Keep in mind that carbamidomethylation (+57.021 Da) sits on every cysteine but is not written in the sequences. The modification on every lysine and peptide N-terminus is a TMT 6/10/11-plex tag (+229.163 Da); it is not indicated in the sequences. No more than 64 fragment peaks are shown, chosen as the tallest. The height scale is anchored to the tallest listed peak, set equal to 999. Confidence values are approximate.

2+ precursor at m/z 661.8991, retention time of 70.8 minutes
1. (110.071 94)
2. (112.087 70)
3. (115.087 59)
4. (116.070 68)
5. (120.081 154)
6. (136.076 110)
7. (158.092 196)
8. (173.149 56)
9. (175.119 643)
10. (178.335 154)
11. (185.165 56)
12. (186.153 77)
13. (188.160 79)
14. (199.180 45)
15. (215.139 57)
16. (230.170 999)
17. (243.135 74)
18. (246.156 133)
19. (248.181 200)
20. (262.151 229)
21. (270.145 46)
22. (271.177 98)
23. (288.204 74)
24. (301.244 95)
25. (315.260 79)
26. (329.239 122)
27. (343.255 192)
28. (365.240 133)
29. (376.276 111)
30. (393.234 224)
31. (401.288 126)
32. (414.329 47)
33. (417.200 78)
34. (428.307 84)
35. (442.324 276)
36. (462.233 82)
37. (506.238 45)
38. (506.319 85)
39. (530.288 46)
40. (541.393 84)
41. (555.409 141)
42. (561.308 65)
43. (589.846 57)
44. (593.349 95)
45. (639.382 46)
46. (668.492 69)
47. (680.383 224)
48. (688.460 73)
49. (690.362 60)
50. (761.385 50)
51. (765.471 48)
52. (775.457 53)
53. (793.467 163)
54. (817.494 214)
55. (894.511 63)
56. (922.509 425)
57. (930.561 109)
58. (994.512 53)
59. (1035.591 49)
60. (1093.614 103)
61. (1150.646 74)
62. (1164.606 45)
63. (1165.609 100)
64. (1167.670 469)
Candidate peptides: {"YISSLEILR": 0.99}
Modifications: only the fixed ones
Theoretical neutral mass: 1321.7808 Da
Share of listed intensity explained: 48%
Bonds covered: 8 of 8
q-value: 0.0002
Source protein: Titin (TTN, Q8WZ42)
Location: 4436-4444
Precursor neutral mass: 1321.784 Da
Order not fixed by the main ion series: none
Interpreted peaks: [(112.09, "R-17 immonium"), (136.08, "Y immonium"), (158.09, "y1-17"), (175.12, "y1"), (230.17, "intact tag"), (271.18, "y2-17"), (288.20, "y2"), (365.24, "a1"), (393.23, "b1"), (401.29, "y3"), (417.20, "internal-SSLE"), (506.32, "b2"), (593.35, "b3"), (680.38, "b4"), (765.47, "a5"), (775.46, "b5-18"), (793.47, "b5"), (894.51, "a6"), (922.51, "b6"), (930.56, "y8"), (1035.59, "b7")]
Apparently also in the isolation window: LVILEGELERSEERAEVAESR (4+, m/z 661.61): y2 262.15, b2 442.32, y4 462.23, b3 555.41, b4 668.49, y7 761.39

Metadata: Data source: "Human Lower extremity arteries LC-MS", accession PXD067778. The sample under study is from Homo sapiens. The study screens proteins in lower extremity arteries from patients with type 2 diabetes and from non-diabetic controls to find therapeutic targets for diabetic vascular complications. Three diabetic and three control artery samples, obtained at amputation, were labelled with a 6-plex TMT and measured together in repeated injections. Conditions of this sample: material: lower extremity artery. Proteolytic enzyme: trypsin. The instrument in this experiment was TripleTOF 5600; ions were fragmented by HCD.